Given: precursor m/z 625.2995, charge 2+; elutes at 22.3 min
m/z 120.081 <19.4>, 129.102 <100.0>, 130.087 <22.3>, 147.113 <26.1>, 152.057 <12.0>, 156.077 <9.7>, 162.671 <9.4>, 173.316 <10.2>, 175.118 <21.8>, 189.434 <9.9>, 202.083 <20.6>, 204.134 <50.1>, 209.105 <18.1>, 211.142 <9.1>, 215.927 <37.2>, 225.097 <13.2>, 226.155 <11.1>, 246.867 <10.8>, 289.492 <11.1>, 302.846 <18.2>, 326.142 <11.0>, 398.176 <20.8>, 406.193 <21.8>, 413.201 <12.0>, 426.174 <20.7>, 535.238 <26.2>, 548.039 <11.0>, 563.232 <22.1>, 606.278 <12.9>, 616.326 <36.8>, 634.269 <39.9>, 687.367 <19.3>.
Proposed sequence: SNSHHAPLSDGK [high]
Molecular formula: C51H80N18O19 | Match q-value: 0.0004 | Cleavage: one end was not made by the enzyme | Residues whose order the peaks leave open: S1-N2, S3-H4, P7-L8, S9-D10
Marked peaks: 129.102 y(1)-H2O; 130.087 y(1)-NH3; 147.113 y(1); 202.083 b(2); 204.134 y(2); 209.105 internal HA; 211.142 internal PL; 225.097 internal SH; 398.176 a(4); 406.193 y(4); 413.201 internal PLSD; 426.174 b(4); 535.238 a(5); 563.232 b(5); 606.278 a(6); 616.326 y(6); 634.269 b(6); 687.367 y(7)

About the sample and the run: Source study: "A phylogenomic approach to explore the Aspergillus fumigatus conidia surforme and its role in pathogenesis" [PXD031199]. Recorded for this sample: material: conidial surface peptides (trypsin shaving); medium: potato dextrose agar. The protease here was trypsin. Measurements were performed with Q Exactive HF as the instrument.